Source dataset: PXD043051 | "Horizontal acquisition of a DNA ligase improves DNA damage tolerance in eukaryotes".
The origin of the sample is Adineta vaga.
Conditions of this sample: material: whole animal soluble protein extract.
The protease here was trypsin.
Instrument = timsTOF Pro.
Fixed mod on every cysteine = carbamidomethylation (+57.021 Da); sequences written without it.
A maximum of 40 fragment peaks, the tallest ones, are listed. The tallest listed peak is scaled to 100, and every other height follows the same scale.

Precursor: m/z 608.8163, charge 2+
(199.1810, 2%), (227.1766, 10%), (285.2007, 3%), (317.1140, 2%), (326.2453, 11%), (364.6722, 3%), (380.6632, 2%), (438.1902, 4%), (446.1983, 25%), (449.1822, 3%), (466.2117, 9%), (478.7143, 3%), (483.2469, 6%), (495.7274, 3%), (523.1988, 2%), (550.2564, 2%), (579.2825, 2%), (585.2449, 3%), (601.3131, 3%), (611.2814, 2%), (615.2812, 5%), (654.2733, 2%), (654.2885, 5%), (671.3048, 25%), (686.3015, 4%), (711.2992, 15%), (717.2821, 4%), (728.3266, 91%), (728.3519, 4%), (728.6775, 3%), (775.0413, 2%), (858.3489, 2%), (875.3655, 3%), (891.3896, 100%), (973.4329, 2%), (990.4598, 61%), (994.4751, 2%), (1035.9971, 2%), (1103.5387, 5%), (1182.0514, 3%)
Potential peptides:
1) LLVYGGMNGHR: secure
Theoretical neutral mass: 1215.6183 Da | Precursor error: -0.2 ppm | Cleavages seen: 6 of 10 | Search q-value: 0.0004 | Precursor neutral mass: 1215.618 Da
Fragment assignments:
mz,ion
891.3896,y8+
728.3266,y7+
990.4598,y9+
671.3048,y6+
446.1983,y8++
711.2992,y7-NH3+
326.2453,b3+
227.1766,b2+
466.2117,y4-NH3+
483.2469,y4+
1103.5387,y10+
495.7274,y9++
364.6722,y7++
973.4329,y9-NH3+
199.1810,a2+
654.2733,y6-NH3+